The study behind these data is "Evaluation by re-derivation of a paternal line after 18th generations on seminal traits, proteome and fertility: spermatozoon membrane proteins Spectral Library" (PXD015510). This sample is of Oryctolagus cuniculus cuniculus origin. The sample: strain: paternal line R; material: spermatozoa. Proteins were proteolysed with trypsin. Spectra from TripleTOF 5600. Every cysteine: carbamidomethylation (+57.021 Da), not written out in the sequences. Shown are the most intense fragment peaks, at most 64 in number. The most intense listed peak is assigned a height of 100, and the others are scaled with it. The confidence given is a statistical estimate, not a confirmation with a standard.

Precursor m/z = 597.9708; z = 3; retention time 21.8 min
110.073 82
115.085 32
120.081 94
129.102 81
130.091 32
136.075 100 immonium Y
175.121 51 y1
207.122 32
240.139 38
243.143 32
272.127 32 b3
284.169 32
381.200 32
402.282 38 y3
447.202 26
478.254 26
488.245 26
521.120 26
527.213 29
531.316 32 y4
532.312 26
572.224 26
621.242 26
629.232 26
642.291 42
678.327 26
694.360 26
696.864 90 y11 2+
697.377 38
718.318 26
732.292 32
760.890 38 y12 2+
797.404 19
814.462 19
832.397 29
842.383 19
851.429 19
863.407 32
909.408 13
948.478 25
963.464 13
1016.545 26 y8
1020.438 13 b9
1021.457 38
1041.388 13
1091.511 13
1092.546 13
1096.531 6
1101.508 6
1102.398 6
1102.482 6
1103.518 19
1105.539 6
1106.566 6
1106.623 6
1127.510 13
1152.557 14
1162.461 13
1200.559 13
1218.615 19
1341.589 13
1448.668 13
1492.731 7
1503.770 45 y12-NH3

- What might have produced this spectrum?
  #1 GDVQGYREDLQEVKR | 0.99

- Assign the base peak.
  The signal at m/z 136.075 corresponds to immonium Y, namely the immonium ion of tyrosine.